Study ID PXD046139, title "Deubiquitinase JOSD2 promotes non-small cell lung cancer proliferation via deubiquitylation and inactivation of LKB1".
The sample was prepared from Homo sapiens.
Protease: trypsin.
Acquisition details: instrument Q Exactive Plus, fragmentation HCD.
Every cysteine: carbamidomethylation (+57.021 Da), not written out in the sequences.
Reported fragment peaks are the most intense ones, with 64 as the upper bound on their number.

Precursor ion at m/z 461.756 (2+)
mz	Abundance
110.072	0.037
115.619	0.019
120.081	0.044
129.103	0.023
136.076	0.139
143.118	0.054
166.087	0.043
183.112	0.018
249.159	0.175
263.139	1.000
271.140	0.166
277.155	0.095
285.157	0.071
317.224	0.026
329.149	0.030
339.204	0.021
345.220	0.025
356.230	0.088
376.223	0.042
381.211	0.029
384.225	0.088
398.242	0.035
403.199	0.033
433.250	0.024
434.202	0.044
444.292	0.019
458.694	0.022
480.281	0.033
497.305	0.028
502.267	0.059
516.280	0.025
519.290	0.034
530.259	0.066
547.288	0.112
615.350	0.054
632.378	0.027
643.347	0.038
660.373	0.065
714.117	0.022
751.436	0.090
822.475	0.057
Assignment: LYVGNIPF (99%)
Molecular formula: C46H67N9O11; Share of listed intensity explained: 73%; Protein: Splicing factor U2AF 65 kDa subunit (U2AF2, P26368); Protein's organism: Homo sapiens; Precursor neutral mass: 921.497 Da; Order not shown by the fragments: L1-Y2
Fragment annotation:
mz,ion
120.08,F immonium
136.08,Y immonium
166.09,y1
249.16,a2
263.14,y2
271.14,int VGN
277.16,b2
285.16,int GNI
376.22,b3
384.23,int VGNI
433.25,b4
434.20,int YVGN
519.29,a5
530.26,b5-NH3
547.29,b5
632.38,a6
643.35,b6-NH3
660.37,b6